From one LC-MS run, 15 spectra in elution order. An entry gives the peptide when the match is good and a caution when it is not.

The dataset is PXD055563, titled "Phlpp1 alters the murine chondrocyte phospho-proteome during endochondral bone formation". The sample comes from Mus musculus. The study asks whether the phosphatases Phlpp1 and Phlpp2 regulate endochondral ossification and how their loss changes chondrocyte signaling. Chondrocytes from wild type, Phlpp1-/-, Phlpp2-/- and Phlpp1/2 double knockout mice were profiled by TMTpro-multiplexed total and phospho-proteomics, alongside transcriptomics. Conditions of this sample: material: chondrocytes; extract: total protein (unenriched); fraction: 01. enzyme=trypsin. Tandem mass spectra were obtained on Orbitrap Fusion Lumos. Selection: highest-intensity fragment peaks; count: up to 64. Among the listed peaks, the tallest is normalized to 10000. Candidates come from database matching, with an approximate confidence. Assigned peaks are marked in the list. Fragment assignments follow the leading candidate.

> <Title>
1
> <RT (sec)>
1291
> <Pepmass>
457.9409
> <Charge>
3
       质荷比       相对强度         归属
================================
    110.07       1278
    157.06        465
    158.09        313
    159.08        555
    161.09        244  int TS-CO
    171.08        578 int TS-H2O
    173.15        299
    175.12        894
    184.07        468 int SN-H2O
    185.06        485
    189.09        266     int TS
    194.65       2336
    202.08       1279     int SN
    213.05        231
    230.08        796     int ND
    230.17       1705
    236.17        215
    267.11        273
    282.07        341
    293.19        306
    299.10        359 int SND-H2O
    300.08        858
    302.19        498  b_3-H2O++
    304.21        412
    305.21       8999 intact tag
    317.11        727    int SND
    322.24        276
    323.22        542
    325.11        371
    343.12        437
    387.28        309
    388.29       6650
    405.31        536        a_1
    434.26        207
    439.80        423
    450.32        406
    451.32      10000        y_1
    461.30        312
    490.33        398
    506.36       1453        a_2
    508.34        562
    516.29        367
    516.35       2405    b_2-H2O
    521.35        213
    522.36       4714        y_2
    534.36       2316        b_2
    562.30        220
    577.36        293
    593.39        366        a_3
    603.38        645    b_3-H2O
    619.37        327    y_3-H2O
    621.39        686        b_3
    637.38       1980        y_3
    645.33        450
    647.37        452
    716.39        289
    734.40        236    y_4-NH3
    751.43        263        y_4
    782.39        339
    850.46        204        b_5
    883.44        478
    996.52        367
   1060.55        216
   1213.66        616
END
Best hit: K[TMTpro]TSNDAK[TMTpro], likely, 75% / [TMTpro]-KTSNDAK[TMTpro], unlikely, 10%
The doubt is over which residue is modified.

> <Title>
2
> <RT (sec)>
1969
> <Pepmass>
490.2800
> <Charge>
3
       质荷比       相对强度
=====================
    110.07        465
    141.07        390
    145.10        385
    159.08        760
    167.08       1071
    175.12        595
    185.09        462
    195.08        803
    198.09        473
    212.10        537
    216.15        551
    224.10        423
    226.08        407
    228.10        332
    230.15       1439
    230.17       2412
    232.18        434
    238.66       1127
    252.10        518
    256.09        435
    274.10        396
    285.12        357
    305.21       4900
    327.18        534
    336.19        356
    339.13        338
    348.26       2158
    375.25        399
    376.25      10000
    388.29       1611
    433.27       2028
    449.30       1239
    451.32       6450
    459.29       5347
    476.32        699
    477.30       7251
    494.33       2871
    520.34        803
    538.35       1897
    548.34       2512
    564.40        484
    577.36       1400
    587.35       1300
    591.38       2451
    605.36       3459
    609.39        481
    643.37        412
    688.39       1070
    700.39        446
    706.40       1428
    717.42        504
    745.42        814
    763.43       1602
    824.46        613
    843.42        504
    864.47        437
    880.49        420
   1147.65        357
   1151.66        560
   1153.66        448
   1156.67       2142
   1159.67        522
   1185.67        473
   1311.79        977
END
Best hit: unassigned

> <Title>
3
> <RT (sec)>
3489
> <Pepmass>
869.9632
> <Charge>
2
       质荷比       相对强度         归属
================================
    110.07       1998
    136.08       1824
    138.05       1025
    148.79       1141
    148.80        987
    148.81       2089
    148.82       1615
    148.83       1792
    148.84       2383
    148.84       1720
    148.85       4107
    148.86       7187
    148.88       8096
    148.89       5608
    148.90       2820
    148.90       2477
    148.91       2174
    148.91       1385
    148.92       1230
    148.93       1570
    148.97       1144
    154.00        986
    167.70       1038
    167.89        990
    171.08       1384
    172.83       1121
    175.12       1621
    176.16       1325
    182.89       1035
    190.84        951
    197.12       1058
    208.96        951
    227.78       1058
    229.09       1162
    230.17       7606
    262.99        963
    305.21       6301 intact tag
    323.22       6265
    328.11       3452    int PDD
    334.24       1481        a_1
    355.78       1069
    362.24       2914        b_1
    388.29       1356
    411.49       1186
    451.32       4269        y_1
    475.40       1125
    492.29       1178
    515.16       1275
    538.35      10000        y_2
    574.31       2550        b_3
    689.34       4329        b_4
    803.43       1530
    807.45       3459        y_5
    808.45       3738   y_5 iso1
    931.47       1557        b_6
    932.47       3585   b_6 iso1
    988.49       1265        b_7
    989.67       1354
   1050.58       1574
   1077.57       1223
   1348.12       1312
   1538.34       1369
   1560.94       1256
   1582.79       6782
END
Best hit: [TMTpro]-GPDDLEGPDSK[TMTpro] with an M+1 precursor, confident, 99%
Molecular formula: C62[13C]14H122N14[15N]4O27 | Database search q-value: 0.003

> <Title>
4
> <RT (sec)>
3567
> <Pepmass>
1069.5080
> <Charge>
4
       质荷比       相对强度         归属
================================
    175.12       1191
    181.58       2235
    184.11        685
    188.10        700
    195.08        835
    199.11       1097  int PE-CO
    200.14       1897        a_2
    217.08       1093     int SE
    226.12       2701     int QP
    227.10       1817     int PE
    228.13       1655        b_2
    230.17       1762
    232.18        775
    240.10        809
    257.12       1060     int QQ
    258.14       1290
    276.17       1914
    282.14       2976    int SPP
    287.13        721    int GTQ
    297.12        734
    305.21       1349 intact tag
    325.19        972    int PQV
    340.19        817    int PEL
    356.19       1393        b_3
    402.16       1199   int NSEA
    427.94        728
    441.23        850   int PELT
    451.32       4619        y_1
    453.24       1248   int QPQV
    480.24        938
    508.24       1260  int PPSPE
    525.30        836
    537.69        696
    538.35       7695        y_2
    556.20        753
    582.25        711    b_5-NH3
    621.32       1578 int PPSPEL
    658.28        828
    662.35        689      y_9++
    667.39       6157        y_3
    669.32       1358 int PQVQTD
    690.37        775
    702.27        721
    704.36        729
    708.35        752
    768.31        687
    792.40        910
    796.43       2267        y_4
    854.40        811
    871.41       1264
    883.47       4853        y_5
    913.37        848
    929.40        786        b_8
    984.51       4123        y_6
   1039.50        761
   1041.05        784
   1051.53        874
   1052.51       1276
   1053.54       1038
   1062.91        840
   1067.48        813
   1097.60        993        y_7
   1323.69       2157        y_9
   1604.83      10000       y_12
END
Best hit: NIQQDNSEAGTQPQVQTDGQQTSQSPPSPELTSEESK[TMTpro], probable, 90%
Molecular formula: C168[13C]7H281N49[15N]2O73 | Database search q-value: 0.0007

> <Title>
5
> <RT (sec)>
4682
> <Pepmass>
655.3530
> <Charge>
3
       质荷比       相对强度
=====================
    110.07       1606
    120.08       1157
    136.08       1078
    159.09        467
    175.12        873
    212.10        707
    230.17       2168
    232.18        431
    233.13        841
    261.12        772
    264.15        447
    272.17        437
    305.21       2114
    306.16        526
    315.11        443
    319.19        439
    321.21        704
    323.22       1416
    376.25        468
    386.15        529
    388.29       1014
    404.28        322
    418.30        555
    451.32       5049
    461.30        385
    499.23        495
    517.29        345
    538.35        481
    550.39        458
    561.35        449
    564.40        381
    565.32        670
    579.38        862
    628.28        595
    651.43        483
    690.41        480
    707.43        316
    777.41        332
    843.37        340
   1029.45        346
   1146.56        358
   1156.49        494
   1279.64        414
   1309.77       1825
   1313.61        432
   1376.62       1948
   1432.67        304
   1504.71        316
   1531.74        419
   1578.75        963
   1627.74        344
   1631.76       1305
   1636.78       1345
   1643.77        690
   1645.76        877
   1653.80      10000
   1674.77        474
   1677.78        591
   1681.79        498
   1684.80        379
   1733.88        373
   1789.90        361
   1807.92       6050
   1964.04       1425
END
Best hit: no reliable match

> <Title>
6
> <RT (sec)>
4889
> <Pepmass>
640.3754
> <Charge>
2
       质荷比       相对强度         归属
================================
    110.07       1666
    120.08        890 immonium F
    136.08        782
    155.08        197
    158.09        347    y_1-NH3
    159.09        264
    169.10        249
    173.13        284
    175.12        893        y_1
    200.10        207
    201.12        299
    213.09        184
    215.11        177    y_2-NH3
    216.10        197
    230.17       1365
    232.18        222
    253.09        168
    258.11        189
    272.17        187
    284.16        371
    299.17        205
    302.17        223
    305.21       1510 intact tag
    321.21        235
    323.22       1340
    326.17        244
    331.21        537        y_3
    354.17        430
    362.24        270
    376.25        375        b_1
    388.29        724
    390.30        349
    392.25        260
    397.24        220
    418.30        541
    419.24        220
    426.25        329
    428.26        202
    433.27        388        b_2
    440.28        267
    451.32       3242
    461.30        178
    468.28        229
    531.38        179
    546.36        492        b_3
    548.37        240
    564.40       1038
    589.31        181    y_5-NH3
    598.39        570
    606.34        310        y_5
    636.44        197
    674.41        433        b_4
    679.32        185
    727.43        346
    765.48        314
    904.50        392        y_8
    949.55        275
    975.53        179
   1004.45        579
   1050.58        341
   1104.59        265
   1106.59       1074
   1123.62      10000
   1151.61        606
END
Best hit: [TMTpro]-AGLQFQVGR, possible, 40%

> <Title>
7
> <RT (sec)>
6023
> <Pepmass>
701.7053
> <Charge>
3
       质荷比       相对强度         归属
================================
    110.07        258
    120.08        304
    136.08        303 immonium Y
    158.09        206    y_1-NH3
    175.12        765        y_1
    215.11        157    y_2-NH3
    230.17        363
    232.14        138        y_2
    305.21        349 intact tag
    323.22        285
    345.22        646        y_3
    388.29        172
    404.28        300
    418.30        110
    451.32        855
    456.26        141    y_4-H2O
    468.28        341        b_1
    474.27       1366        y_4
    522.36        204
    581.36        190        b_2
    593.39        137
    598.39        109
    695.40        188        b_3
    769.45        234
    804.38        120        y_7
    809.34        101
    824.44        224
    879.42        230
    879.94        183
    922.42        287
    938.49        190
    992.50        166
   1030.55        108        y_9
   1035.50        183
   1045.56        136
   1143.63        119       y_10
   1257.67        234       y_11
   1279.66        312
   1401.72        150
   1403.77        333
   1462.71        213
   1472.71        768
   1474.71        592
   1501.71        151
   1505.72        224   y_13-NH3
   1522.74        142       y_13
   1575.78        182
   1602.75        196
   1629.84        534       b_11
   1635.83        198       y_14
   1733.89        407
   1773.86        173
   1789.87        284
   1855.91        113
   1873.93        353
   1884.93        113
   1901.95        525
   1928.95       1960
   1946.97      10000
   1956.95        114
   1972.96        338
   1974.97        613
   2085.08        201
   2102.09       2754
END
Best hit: [TMTpro]-YINENLIINTDELGR + a sodium ion in place of a proton (+21.982 Da) (site open), probable, 90%

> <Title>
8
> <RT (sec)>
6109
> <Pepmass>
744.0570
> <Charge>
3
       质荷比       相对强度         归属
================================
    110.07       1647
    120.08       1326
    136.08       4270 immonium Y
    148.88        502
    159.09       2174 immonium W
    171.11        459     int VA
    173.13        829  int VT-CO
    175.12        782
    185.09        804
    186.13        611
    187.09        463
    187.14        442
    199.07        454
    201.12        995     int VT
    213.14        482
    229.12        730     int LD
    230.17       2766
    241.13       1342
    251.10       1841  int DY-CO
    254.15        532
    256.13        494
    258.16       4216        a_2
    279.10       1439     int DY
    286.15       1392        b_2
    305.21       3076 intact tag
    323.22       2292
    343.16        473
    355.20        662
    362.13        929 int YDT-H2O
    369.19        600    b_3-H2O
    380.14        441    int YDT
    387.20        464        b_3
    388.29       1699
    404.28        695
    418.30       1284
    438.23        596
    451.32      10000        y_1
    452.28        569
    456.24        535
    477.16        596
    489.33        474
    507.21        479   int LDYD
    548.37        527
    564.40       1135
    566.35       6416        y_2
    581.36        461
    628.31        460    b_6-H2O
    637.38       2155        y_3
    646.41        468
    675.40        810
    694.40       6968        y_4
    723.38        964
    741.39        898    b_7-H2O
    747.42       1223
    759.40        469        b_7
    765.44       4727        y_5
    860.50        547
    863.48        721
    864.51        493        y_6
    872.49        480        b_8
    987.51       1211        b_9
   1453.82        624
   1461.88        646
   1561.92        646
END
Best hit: WVTTASLLDYDTVAGADK[TMTpro], confident, 99%
Molecular formula: C94[13C]7H157N21[15N]2O33 | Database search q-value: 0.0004

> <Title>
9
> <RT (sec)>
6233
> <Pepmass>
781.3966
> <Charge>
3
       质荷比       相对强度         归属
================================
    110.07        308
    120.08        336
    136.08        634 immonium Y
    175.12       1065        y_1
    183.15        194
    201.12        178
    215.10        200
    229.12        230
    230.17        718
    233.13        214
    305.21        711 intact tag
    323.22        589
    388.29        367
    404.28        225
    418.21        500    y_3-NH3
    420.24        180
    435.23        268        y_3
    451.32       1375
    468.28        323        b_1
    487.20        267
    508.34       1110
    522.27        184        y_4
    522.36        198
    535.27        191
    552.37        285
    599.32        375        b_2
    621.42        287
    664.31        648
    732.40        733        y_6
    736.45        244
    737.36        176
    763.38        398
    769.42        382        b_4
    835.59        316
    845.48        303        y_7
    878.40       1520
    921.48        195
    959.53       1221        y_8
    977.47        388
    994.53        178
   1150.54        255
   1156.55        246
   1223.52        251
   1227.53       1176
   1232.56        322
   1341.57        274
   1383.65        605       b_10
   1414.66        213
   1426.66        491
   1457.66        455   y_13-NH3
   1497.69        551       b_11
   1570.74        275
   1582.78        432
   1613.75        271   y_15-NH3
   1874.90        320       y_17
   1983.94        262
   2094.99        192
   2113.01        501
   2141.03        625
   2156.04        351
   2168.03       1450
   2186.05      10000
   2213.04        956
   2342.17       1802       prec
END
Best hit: [TMTpro]-YMIGVTYGGDNIPLSPYR and a sodium ion in place of a proton (+21.982 Da), position not fixed by the fragments, probable, 90%

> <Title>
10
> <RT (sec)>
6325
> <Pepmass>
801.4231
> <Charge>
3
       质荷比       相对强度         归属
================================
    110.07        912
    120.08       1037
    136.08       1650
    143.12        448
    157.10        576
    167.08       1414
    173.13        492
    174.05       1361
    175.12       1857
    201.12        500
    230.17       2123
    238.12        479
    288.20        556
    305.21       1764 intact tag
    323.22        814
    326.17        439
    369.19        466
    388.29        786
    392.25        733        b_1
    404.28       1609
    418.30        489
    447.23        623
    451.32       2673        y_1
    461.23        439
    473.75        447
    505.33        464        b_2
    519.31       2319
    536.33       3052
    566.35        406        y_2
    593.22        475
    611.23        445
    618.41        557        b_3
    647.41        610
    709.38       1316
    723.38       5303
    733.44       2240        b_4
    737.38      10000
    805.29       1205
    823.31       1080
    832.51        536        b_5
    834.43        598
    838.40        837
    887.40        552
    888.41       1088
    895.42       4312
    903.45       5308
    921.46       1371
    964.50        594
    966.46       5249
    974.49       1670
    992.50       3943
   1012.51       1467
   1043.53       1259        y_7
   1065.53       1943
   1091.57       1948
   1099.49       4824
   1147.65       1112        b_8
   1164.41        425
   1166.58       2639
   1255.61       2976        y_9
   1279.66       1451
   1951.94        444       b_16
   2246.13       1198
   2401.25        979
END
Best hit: [TMTpro]-SLLDVISDPDAGTPEDK[TMTpro] with a sodium ion in place of a proton (+21.982 Da); the site is not settled, possible, 40%

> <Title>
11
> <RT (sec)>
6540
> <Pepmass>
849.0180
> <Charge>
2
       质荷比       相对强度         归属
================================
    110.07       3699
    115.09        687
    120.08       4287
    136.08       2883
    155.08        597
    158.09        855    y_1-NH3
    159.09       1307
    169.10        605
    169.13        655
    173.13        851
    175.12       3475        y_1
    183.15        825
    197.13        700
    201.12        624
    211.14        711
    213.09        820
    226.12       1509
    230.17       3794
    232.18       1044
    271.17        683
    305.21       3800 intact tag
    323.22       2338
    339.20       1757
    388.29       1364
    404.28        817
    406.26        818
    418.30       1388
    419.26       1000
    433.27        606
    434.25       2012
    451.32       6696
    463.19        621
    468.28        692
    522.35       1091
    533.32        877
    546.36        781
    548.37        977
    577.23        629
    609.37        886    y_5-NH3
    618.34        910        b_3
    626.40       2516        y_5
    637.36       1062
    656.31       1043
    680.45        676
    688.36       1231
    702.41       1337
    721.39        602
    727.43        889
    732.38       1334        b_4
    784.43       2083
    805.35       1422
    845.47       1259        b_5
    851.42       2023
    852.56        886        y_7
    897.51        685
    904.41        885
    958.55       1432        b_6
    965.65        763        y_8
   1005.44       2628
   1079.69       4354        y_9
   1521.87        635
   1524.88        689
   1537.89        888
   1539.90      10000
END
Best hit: [TMTpro]-PTDNILIPQLIR, confident, 99%
Molecular formula: C71[13C]7H134N18[15N]2O21 | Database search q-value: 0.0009

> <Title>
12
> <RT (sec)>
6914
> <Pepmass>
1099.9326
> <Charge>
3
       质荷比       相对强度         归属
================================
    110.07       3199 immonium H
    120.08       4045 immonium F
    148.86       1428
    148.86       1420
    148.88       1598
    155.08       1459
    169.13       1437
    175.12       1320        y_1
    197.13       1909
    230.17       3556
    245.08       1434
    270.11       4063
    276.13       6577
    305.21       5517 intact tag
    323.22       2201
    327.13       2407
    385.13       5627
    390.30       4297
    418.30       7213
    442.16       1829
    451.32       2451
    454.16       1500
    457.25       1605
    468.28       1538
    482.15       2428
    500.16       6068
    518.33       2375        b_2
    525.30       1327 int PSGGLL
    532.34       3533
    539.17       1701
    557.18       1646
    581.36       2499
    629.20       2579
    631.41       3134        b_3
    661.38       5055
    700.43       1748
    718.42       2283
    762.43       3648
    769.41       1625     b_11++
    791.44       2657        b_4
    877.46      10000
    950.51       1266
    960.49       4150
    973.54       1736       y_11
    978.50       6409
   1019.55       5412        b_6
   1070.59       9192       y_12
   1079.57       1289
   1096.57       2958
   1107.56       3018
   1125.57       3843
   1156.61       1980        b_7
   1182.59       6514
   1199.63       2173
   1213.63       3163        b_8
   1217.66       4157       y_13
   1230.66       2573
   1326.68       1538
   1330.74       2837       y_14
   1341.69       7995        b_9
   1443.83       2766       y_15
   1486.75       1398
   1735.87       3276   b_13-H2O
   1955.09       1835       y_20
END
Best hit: [TMTpro]-NVLC[Carbamidomethyl]VEHGQPVESVLLFPSGGLLVSAGGR with an M+2 precursor, confident, 99%
Molecular formula: C140[13C]7H240N38[15N]2O43S | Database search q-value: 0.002

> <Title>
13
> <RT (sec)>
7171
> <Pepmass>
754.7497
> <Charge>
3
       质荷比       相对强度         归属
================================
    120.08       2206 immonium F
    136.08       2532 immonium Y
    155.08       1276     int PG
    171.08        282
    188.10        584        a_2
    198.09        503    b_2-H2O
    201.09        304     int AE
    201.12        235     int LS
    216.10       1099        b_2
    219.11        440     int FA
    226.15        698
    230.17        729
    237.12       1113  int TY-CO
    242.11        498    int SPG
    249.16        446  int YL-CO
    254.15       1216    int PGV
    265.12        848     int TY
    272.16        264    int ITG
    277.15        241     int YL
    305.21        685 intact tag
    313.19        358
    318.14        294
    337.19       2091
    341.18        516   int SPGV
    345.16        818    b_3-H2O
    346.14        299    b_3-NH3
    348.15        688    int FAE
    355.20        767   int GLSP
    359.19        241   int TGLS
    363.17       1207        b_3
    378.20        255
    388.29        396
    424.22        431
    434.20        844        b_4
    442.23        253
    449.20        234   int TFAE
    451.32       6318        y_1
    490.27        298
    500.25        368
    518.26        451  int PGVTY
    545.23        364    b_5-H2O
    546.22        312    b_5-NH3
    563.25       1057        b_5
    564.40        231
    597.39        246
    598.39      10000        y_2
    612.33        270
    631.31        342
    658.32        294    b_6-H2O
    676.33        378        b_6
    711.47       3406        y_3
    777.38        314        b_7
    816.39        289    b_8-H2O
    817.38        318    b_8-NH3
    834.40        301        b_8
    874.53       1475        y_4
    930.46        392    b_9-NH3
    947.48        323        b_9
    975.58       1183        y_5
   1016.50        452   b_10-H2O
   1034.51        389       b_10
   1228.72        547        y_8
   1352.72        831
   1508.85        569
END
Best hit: NTFAEITGLSPGVTYLFK[TMTpro], confident, 99%
Molecular formula: C100[13C]7H165N21[15N]2O30 | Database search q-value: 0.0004

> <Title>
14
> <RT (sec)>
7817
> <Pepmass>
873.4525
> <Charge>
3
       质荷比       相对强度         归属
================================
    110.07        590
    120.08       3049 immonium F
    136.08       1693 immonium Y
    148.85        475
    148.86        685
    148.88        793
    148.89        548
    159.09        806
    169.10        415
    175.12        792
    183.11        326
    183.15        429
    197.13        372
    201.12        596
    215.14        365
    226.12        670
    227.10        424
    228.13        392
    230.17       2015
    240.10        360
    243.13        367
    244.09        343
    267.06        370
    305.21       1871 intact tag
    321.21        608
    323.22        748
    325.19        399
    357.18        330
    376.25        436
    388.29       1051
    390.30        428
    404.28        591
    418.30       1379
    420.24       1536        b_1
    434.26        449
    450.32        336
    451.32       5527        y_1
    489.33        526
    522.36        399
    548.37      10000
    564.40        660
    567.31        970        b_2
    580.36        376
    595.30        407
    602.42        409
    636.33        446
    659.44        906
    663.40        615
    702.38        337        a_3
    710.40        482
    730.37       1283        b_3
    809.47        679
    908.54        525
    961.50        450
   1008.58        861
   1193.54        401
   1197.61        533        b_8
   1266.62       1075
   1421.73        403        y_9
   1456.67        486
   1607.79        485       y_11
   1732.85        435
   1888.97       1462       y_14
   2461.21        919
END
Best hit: [TMTpro]-DFYPAIADLFAESLQC[Carbamidomethyl]K[TMTpro] with a sodium ion in place of a proton (+21.982 Da); the site is not settled, possible, 40% / [TMTpro]-ELYVQGGGDC[Carbamidomethyl]PEMSVGAIK[TMTpro], unlikely, 5%
Another sequence also explains some of the peaks.

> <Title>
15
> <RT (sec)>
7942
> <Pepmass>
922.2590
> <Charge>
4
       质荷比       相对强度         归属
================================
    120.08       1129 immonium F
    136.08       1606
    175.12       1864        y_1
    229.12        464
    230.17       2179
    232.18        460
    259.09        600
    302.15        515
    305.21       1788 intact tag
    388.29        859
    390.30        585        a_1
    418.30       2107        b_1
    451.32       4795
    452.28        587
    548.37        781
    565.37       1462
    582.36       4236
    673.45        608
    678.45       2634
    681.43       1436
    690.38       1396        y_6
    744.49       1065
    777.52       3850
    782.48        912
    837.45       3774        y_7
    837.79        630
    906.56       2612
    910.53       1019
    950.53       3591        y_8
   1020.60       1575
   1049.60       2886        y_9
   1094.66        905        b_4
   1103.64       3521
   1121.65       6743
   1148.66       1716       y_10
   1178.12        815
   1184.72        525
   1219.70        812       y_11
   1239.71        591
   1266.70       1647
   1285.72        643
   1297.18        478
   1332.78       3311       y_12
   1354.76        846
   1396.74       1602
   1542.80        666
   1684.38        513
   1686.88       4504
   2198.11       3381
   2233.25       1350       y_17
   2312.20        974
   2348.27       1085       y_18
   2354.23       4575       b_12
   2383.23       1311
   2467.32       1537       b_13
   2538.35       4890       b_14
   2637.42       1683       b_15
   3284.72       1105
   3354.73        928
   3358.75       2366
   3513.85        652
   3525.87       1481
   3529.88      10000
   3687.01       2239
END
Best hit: [TMTpro]-IK[TMTpro]EDEDDK[TMTpro]TVMDLAVVLFETATLR + a sodium ion in place of a proton (+21.982 Da) (site open), probable, 90%